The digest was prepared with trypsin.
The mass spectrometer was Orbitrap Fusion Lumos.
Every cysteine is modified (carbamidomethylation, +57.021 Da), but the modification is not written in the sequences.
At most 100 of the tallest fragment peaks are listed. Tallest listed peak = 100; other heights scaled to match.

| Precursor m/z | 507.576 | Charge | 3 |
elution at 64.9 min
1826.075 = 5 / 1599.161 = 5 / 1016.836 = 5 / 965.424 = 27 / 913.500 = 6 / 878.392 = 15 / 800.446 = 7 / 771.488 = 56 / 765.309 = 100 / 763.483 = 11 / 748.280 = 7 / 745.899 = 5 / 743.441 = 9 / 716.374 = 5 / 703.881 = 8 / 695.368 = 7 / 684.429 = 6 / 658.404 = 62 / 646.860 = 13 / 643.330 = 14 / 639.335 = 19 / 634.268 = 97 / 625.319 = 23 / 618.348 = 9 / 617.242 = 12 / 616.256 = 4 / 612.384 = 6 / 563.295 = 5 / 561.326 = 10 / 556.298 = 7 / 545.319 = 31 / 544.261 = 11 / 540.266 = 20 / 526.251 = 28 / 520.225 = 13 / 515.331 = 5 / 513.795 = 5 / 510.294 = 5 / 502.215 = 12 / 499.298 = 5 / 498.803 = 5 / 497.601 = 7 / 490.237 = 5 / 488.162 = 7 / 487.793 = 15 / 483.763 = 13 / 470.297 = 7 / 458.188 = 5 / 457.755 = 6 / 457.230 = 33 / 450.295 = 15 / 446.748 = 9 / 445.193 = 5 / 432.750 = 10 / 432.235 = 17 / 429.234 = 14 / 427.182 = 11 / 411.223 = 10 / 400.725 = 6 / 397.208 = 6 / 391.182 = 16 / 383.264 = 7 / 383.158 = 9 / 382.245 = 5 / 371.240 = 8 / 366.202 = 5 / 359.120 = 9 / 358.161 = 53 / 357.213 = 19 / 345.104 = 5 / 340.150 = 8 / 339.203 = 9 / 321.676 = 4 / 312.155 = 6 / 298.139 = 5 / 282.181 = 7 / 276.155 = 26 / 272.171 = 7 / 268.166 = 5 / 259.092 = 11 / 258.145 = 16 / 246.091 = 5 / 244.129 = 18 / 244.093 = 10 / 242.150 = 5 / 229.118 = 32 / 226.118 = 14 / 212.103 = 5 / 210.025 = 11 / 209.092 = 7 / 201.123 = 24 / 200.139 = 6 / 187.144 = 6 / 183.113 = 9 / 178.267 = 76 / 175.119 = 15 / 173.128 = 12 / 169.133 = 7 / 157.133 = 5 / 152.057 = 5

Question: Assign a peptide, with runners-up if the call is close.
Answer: {"VEEVVSLMNEDEK": "99%"}

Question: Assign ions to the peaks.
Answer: 201.123 [a2+]; 229.118 [b2+]; 258.145 [y2-H2O+]; 276.155 [y2+]; 340.150 [b3-H2O+]; 358.161 [b3+]; 359.120 [NED internal]; 383.158 [y6++]; 391.182 [y3+]; 429.234 [a4+]; 457.230 [b4+]; 488.162 [NEDE internal]; 502.215 [y4-H2O+]; 520.225 [y4+]; 556.298 [b5+]; 616.256 [y5-H2O+]; 617.242 [y5-NH3+]; 625.319 [b6-H2O+]; 634.268 [y5+]; 643.330 [b6+]; 748.280 [y6-NH3+]; 765.309 [y6+]; 878.392 [y7+]; 965.424 [y8+]